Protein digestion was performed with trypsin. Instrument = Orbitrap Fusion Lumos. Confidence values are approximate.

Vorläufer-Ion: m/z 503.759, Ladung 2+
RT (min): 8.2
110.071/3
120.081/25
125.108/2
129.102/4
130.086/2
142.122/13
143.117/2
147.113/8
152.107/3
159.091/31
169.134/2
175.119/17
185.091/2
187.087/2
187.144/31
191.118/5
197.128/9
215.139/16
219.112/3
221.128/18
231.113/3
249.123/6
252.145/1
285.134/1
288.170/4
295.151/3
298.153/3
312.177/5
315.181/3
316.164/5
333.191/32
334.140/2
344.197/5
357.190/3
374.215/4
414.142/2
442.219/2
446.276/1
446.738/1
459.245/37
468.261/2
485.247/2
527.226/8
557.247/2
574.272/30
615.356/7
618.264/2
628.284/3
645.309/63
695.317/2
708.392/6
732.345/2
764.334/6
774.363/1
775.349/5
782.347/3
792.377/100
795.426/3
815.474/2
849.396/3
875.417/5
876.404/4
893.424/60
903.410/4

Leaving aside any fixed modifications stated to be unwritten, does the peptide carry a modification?
Nope.

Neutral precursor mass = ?
1005.503 Da; that is (m/z − 1.00728) times 2.

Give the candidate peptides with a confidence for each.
{"ITFADFHR": 0.99}

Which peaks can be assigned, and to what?
H immonium 110.07, F immonium 120.08, y1 175.12, a2 187.14, internal FA-CO 191.12, b2-H2O 197.13, b2 215.14, internal FA 219.11, internal TF-CO 221.13, internal TF-H2O 231.11, internal TF 249.12, internal FH 285.13, y2-NH3 295.15, y2 312.18, internal FAD 334.14, b3-H2O 344.20, y3-NH3 442.22, y3 459.25, y4-NH3 557.25, y4 574.27, y5-NH3 628.28, y5 645.31, y6-H2O 774.36, y6-NH3 775.35, y6 792.38, y7-H2O 875.42, y7-NH3 876.40, y7 893.42

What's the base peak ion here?
The ion at m/z 792.377 is y6, corresponding to the last 6 residues (FADFHR), charge 1+.